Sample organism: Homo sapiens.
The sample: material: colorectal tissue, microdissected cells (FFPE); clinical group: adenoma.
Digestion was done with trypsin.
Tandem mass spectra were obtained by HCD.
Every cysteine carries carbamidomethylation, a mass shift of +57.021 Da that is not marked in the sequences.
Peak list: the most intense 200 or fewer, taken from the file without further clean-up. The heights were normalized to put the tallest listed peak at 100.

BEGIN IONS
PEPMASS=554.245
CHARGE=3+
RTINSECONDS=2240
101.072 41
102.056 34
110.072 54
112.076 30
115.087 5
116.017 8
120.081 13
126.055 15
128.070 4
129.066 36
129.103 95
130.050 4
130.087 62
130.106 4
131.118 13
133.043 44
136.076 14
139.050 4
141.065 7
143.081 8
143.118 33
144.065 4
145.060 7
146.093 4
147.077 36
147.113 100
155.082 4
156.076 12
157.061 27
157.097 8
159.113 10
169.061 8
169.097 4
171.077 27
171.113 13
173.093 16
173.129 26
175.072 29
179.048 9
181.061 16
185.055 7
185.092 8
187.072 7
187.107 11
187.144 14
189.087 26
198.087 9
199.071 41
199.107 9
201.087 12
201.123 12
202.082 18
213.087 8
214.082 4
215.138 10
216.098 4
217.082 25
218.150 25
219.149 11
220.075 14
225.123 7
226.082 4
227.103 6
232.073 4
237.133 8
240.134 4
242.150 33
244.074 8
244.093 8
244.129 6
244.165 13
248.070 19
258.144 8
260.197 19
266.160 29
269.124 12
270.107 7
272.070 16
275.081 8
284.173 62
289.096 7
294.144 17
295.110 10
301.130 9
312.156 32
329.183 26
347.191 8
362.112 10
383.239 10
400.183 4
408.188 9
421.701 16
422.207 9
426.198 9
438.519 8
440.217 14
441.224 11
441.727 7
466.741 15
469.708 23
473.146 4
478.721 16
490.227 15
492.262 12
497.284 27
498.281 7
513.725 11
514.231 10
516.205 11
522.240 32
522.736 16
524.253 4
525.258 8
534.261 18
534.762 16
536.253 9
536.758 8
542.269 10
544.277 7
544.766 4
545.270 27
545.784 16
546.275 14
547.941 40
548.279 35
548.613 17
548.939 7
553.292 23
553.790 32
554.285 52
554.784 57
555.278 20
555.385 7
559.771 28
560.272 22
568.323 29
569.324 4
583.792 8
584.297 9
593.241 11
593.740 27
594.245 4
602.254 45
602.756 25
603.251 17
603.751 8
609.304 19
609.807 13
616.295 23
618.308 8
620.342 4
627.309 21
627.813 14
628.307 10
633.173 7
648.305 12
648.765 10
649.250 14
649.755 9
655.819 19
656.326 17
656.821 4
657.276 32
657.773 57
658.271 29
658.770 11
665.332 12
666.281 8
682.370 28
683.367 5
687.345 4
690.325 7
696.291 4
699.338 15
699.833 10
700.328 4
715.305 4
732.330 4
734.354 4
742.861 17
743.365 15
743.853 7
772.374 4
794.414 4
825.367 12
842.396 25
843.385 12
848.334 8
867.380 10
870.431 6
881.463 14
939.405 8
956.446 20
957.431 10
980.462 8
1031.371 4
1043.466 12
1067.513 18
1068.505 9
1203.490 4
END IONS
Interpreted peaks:
147.113 → y1 +K
284.173 → y2 +H
383.239 → y3 +V
497.284 → y4 +N
568.323 → y5 +A
682.370 → y6 +N
842.396 → y7 +C
421.701 → y7++
956.446 → y8 +N
478.721 → y8++
1043.466 → y9 +S
522.240 → y9++
1203.490 → y10 +C
602.254 → y10++
666.281 → y11++ +Q
217.082 → b2 +ES
129.103 → y1-H2O
130.087 → y1-NH3
266.160 → y2-H2O
665.332 → y6-NH3
825.367 → y7-NH3
939.405 → y8-NH3
513.725 → y9-NH3++
593.241 → y10-H2O++
593.740 → y10-NH3++
657.276 → y11-H2O++
657.773 → y11-NH3++
199.071 → b2-H2O
312.156 → b3-H2O
440.217 → b4-H2O
102.056 → a1
189.087 → a2
329.183 → internal SLQ
362.112 → internal CSN
101.072 → immonium Q
110.072 → immonium H
133.043 → immonium C(cam)
130.106 → y1-H2O M+1
514.231 → y9-NH3++ M+1
569.324 → y5 M+1
594.245 → y10-NH3++ M+1
602.756 → y10++ M+1
658.271 → y11-NH3++ M+1
658.770 → y11-NH3++ M+2
683.367 → y6 M+1
Ranked matches:
1) ESLQCSNCNANVHK, probability 0.99
Modifications: only the fixed ones | Chemical formula: C64H105N23O25S2 | Share of listed intensity explained: 38% | Source protein: Rho guanine nucleotide exchange factor 28 (ARHGEF28, Q8N1W1) | Species: Homo sapiens | Observed mass: 1659.713 Da | Residues whose order the peaks leave open: E1-S2